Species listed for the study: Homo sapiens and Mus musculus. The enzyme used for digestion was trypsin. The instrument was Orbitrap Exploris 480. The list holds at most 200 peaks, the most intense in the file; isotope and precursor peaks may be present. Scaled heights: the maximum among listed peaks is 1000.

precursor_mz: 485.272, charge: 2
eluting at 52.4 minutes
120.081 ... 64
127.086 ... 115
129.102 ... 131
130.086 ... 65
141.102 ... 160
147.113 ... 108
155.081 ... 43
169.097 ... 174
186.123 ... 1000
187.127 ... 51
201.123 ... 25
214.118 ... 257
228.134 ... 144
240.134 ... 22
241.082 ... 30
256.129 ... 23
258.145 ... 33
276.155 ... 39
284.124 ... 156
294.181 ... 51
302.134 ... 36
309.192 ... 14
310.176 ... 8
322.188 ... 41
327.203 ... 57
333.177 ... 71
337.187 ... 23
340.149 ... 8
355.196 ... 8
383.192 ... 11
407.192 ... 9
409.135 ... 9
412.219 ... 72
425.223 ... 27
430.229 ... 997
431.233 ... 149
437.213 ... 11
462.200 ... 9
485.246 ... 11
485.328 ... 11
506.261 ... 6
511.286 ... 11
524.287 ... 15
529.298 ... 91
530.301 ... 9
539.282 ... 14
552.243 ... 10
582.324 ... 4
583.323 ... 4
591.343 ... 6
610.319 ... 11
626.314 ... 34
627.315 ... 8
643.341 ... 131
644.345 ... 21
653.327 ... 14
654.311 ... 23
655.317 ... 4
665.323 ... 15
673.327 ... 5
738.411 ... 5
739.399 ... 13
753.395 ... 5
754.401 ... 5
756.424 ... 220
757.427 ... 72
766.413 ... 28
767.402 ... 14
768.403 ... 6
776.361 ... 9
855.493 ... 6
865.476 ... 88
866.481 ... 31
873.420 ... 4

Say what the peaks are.
y_1 +K = 147.113, y_2 +E = 276.155, y_3 +G = 333.177, y_4 +P = 430.229, y_5 +V = 529.298, y_6 +N = 643.341, y_7 +I = 756.424, y_8 +V = 855.493, b_2 +NV = 214.118, b_3 +I = 327.203, y_1-H2O = 129.102, y_1-NH3 = 130.086, y_2-H2O = 258.145, y_4-H2O = 412.219, y_5-H2O = 511.286, y_6-NH3 = 626.314, y_7-H2O = 738.411, y_7-NH3 = 739.399, b_3-H2O = 309.192, b_3-NH3 = 310.176, a_2 = 186.123, int(PG-CO) = 127.086, int(PG) = 155.081, int(IN) = 228.134, int(PGE) = 284.124, int(VPGE) = 383.192, a_2 M+1 = 187.127, y_4 M+1 = 431.233, y_5 M+1 = 530.301, y_6-NH3 M+1 = 627.315, y_6 M+1 = 644.345, y_7 M+1 = 757.427

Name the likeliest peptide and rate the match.
NVINVPGEK
Estimated confidence: 99%